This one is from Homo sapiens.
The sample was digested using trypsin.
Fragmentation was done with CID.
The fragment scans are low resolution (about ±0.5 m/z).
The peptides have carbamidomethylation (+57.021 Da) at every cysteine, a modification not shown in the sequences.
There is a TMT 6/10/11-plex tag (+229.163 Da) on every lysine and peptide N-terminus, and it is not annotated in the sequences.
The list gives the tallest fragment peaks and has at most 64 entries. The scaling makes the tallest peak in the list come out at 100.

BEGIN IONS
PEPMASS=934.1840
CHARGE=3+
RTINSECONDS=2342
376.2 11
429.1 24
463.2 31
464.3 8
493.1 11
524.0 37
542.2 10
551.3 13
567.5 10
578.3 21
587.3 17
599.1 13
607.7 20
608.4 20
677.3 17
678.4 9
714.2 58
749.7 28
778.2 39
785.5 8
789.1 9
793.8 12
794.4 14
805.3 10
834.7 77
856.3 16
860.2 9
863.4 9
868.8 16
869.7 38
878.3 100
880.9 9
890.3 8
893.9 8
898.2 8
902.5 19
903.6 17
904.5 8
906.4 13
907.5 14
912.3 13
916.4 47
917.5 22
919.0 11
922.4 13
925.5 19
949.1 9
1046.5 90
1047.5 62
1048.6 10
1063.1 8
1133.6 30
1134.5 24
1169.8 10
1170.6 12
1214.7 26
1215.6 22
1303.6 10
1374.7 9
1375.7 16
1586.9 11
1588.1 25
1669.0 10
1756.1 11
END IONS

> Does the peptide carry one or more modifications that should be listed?
No modifications to list.

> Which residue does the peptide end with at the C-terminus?
Residue: lysine (K).

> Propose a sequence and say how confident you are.
KPGDASSLPDAGLSPGSQVDSK (99%)

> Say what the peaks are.
m/z 376.2: y1
m/z 463.2: y2
m/z 524.0: y8 2+
m/z 551.3: b7 2+
m/z 567.5: y9 2+
m/z 578.3: y3
m/z 587.3: b1
m/z 607.7: b8 2+
m/z 677.3: y4
m/z 678.4: y4 isotope
m/z 714.2: b10 2+
m/z 749.7: b11 2+
m/z 778.2: b12 2+
m/z 793.8: y14 2+
m/z 805.3: y5
m/z 834.7: b13 2+
m/z 856.3: b4
m/z 878.3: b14 2+
m/z 893.9: y16 2+
m/z 1046.5: y8
m/z 1047.5: y8 isotope
m/z 1133.6: y9
m/z 1134.5: y9 isotope
m/z 1169.8: b20 2+
m/z 1214.7: b8
m/z 1215.6: b8 isotope
m/z 1303.6: y11
m/z 1374.7: y12
m/z 1586.9: y14

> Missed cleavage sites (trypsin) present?
None were missed.

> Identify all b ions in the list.
b1, b4, b7, b8, b10, b11, b12, b13, b14 and b20.

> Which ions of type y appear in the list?
y1, y2, y3, y4, y5, y8, y9, y11, y12, y14 and y16.

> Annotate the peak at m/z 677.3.
The ion y4 accounts for m/z 677.3: the last 4 residues (VDSK), charge 1+.